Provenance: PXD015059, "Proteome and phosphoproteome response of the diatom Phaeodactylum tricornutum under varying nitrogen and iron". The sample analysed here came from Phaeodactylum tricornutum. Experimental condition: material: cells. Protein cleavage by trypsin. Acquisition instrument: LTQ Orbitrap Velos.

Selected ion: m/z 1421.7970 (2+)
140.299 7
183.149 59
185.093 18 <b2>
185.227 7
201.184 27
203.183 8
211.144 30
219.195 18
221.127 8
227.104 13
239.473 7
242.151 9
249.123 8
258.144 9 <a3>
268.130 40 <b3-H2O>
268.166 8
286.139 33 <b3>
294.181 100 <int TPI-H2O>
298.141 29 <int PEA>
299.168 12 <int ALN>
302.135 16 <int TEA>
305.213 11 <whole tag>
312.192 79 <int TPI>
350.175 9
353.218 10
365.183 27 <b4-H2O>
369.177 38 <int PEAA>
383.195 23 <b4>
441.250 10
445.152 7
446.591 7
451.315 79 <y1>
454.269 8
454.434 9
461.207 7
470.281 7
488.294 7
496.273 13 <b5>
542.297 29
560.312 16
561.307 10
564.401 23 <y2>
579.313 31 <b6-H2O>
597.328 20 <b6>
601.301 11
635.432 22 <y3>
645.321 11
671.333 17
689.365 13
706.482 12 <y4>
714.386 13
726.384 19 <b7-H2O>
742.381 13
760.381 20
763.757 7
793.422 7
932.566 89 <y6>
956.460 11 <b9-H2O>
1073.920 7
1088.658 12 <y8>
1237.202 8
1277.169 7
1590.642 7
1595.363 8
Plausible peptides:
1. [+42.0106]-AATPITFTEALNLQQLGVPEAAIK[+304.2054]	0.90
Chemical formula: C122[13C]7H212N31[15N]O39; Mass error: -0.0 ppm; Intensity explained: 61%; Cleavages seen: 11 of 23; Source protein: Clathrin heavy chain (CHC, B7G4Y3); Location: 2-25; Protein's organism: Phaeodactylum tricornutum; Measured neutral mass: 2841.579 Da